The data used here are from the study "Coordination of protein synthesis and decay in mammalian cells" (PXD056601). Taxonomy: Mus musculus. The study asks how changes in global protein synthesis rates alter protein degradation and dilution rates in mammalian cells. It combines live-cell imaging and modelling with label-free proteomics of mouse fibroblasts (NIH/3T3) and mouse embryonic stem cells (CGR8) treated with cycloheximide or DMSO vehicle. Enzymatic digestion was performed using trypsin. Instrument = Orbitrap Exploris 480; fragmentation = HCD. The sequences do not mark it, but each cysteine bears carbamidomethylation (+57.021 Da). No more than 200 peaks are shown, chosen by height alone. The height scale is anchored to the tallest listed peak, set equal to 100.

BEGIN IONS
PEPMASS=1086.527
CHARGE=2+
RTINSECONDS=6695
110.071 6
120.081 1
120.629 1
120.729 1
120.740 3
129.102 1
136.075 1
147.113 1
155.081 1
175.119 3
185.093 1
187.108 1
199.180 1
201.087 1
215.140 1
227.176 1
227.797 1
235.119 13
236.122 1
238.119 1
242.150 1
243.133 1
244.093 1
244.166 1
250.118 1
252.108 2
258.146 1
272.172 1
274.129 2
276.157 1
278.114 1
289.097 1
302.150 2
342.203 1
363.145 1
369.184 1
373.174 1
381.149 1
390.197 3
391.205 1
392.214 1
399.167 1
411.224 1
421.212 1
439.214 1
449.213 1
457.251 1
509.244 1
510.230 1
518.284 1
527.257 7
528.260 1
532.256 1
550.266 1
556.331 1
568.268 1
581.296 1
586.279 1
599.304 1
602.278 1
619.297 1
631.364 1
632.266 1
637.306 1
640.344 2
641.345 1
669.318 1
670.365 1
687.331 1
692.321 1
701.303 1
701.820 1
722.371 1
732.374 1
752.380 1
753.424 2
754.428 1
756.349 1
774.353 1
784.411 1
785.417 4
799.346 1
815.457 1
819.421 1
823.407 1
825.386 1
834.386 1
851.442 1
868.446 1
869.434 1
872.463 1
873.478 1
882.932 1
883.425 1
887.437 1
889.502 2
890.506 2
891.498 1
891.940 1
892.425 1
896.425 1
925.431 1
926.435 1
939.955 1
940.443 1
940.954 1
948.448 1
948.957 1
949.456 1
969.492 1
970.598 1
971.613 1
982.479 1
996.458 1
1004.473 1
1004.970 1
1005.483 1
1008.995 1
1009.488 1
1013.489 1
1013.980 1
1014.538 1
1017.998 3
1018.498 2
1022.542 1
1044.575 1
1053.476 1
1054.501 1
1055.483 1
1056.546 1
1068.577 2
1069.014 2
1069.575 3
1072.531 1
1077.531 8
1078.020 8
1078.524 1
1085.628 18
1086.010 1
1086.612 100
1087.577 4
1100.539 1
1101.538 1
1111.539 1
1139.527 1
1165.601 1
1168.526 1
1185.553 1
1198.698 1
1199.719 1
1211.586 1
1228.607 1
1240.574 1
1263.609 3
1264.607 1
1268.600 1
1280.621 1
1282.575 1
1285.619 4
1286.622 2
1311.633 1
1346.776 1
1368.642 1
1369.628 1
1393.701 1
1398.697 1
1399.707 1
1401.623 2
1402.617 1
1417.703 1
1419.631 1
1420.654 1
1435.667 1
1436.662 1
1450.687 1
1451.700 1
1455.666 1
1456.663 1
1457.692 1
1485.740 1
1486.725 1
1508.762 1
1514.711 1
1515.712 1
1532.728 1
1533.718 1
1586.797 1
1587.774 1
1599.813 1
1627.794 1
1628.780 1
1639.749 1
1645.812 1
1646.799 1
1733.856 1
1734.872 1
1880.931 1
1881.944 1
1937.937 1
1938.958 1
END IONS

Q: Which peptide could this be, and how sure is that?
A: HPGFFTSIGQMTDLIHNEK
Confidence: firm

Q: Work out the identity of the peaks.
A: y1 at 147.113, y2 at 276.157, y3 at 390.197, y4 at 527.257, y5 at 640.344, y6 at 753.424, y7 at 868.446, y8 at 969.492, y9 at 1100.539, y10 at 1228.607, y11 at 1285.619, y12 at 1398.697, y13 at 1485.740, y14 at 1586.797, y15 at 1733.856, y16 at 1880.931, y17 at 1937.937, y18^2 at 1017.998, b2 at 235.119, b4 at 439.214, b5 at 586.279, b6 at 687.331, b7 at 774.353, b8 at 887.437, b10 at 1072.531, b11^2 at 602.278, b13 at 1419.631, b14 at 1532.728, b15 at 1645.812, b15^2 at 823.407, b16^2 at 891.940, b18^2 at 1013.489, y1-H2O at 129.102, y2-H2O at 258.146, y3-NH3 at 373.174, y4-H2O at 509.244, y4-NH3 at 510.230, y7-NH3 at 851.442, y10-NH3 at 1211.586, y11-NH3 at 1268.600, y18-H2O^2 at 1008.995, y18-NH3^2 at 1009.488, b3-H2O at 274.129, b5-H2O at 568.268, b6-H2O at 669.318, b7-H2O at 756.349, b8-H2O at 869.434, b10-H2O at 1054.501, b10-NH3 at 1055.483, b11-H2O at 1185.553, b13-H2O at 1401.623, b13-H2O^2 at 701.303, b13-NH3^2 at 701.820, b14-H2O at 1514.711, b15-H2O at 1627.794, b16-H2O^2 at 882.932, b16-NH3^2 at 883.425, b17-H2O^2 at 939.955, b17-NH3^2 at 940.443, b18-H2O^2 at 1004.473, p-H2O^2 at 1077.531, p-NH3^2 at 1078.020, internal PG at 155.081, internal LI-CO at 199.180, internal LI at 227.176, internal NE at 244.093, internal HN at 252.108, internal PGF at 302.150, internal DLI at 342.203, internal HNE at 381.149, internal PGFFT at 550.266, H immonium at 110.071, F immonium at 120.081, b2 iso1 at 236.122, y4 iso1 at 528.260, y5 iso1 at 641.345, y6 iso1 at 754.428, b18-H2O^2 iso1 at 1004.970, y18^2 iso1 at 1018.498, p-NH3^2 iso1 at 1078.524, y9 iso1 at 1101.538, y11 iso1 at 1286.622, y12 iso1 at 1399.707, b13-H2O iso1 at 1402.617, b14-H2O iso1 at 1515.712, y15 iso1 at 1734.872, y16 iso1 at 1881.944

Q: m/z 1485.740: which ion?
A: The peak at m/z 1485.740 belongs to y13, i.e. the last 13 residues (SIGQMTDLIHNEK), charge 1+.